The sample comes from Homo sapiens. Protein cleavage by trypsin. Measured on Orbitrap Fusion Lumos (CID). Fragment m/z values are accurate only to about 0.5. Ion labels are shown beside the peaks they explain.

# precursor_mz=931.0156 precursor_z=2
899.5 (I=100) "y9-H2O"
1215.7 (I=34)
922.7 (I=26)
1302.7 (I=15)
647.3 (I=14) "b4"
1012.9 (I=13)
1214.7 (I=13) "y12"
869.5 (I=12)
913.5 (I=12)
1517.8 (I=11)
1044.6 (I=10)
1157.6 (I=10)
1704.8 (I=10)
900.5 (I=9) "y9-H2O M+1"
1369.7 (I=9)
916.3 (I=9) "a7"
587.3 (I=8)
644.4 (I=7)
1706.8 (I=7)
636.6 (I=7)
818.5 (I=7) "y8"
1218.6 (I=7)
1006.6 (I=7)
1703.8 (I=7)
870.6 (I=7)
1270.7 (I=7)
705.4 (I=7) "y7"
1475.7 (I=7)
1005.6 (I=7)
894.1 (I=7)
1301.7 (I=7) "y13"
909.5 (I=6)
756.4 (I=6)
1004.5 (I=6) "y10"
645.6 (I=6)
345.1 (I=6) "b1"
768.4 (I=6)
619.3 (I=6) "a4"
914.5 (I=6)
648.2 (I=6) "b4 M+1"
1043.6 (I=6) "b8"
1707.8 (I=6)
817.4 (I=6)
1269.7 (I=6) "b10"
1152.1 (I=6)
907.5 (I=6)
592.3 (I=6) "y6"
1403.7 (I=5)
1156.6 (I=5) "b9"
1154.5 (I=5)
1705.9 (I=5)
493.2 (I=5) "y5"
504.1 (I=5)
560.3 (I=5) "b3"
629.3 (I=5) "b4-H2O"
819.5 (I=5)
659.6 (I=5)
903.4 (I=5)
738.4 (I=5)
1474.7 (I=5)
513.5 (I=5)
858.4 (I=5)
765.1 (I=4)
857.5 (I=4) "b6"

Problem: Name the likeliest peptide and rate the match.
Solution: (+229.16)-DNTSPISVILVSSGSR [confident]

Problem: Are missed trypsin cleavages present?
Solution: None were missed.